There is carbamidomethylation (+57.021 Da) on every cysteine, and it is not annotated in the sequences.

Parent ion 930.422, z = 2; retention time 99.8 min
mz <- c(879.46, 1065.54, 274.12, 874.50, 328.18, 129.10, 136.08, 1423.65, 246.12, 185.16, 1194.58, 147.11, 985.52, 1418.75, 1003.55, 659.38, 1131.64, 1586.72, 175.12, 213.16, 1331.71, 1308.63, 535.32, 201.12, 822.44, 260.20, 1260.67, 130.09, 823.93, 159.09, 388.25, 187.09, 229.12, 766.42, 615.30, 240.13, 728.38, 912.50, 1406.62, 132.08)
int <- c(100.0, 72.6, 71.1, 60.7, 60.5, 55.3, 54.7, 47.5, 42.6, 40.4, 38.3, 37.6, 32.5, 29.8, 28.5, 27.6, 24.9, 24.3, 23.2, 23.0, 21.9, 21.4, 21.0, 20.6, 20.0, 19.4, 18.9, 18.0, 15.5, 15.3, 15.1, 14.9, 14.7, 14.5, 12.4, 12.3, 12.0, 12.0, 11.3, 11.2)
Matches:
- SWYDNEWGYSNALVR, probability 99%
Modified residues: none; Formula: C85H114N22O26; Cleavages seen: 9 of 14; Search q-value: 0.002; Measured neutral mass: 1858.829 Da
Matched peaks:
- Imm-Y, 136.08
- Imm-W, 159.09
- y1, 175.12
- int LV-CO, 185.16
- int LV, 213.16
- a2, 246.12
- b2, 274.12
- y6, 659.38
- y7, 822.44
- y8, 879.46
- y9, 1065.54
- y10, 1194.58
- y11, 1308.63
- y12-NH3, 1406.62
- y12, 1423.65
- y13, 1586.72

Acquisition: Calculus (<10 mg) decalcified with EDTA (Tryps-IN protocol); EDTA supernatant and washed pellet fractions digested with trypsin and Lys-C, C18 StageTip cleanup; LC-MS/MS on Orbitrap Q Exactive Plus. Recorded for this sample: organism: Homo sapiens; material: dental calculus (archaeological). Protein digestion was performed with trypsin. These are HCD spectra acquired on Q Exactive Plus.